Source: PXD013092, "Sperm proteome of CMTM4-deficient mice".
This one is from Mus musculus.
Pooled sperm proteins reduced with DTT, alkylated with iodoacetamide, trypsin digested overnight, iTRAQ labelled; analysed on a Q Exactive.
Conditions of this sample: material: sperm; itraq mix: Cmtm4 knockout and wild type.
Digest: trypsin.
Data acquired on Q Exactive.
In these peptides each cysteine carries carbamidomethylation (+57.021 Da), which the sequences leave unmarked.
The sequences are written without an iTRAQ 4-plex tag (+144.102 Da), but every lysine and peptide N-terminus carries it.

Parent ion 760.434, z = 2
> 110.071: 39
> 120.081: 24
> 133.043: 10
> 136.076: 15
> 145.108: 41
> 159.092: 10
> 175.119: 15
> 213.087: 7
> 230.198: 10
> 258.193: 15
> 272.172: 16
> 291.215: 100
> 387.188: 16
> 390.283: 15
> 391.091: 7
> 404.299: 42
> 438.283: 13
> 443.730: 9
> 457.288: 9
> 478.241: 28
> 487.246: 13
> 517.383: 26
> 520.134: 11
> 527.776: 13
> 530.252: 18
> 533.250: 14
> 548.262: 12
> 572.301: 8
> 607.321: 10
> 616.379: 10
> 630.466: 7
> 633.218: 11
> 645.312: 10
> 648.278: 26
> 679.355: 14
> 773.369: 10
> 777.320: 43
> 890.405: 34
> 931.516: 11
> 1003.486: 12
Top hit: ICDDELILIK
P(correct): 99%
Modifications: only the fixed ones
Monoisotopic mass: 1518.8571 Da
Intensity explained: 53%
Bond coverage: 8 of 9
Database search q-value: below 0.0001
Identified fragments:
> 110.071: 39 "n/a"
> 120.081: 24 "n/a"
> 133.043: 10 "imm(C(cam))"
> 136.076: 15 "n/a"
> 145.108: 41 "cleaved tag"
> 159.092: 10 "n/a"
> 175.119: 15 "n/a"
> 213.087: 7 "n/a"
> 230.198: 10 "a1+"
> 258.193: 15 "b1+"
> 272.172: 16 "n/a"
> 291.215: 100 "y1+"
> 387.188: 16 "n/a"
> 390.283: 15 "n/a"
> 391.091: 7 "internal CDD"
> 404.299: 42 "y2+"
> 438.283: 13 "n/a"
> 443.730: 9 "n/a"
> 457.288: 9 "n/a"
> 478.241: 28 "n/a"
> 487.246: 13 "n/a"
> 517.383: 26 "y3+"
> 520.134: 11 "internal CDDE"
> 527.776: 13 "n/a"
> 530.252: 18 "n/a"
> 533.250: 14 "b3+"
> 548.262: 12 "n/a"
> 572.301: 8 "n/a"
> 607.321: 10 "n/a"
> 616.379: 10 "n/a"
> 630.466: 7 "y4+"
> 633.218: 11 "n/a"
> 645.312: 10 "n/a"
> 648.278: 26 "b4+"
> 679.355: 14 "n/a"
> 773.369: 10 "n/a"
> 777.320: 43 "b5+"
> 890.405: 34 "b6+"
> 931.516: 11 "n/a"
> 1003.486: 12 "b7+"